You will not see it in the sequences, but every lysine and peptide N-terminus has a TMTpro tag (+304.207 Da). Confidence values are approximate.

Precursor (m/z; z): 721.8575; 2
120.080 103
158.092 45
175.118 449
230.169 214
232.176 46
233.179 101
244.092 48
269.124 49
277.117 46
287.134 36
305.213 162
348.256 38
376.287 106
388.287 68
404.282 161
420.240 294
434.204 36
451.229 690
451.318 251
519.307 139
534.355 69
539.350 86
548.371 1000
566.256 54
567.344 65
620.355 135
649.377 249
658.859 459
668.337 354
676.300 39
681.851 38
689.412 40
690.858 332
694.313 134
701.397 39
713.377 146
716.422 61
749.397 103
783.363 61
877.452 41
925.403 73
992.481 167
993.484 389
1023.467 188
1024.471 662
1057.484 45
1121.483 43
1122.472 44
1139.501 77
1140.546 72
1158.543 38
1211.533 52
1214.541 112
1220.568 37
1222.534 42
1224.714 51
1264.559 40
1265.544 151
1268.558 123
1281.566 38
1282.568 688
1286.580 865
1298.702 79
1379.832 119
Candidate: DVTEQDFER
P(correct): 99%
Close rivals: none in contention
Precursor error: -0.4 ppm
Matched intensity: 26%
Bonds covered: 7 of 8
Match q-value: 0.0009
Taxon: Mus musculus
Observed mass: 1441.700 Da
Order taken from the database: F7-E8
Interpreted peaks: y3 at 451.229, y1 at 175.118, b1 at 420.240, y8 at 1023.467, b6 at 992.481, tag ion at 305.213, b2 at 519.307, b3 at 620.355, y5 at 694.313, b4 at 749.397, imm F at 120.080, y4 at 566.256, y1-NH3 at 158.092, b5 at 877.452, y5-H2O at 676.300, y3-NH3 at 434.204, y2-NH3 at 287.134

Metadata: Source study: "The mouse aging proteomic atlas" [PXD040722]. Sample origin: Mus musculus. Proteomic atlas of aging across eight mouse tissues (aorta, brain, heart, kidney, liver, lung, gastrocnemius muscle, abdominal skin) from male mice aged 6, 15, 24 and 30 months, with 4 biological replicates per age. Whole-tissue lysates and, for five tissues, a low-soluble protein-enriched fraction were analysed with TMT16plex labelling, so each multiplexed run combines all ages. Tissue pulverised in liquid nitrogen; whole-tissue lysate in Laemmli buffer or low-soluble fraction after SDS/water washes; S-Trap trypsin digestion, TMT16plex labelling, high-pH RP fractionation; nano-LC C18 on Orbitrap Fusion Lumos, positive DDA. Sample details: strain: C57BL/6J; genotype: wild type; mixed in run: ages 6, 15, 24 and 30 months. enzyme=trypsin. Acquisition instrument: Orbitrap Fusion Lumos.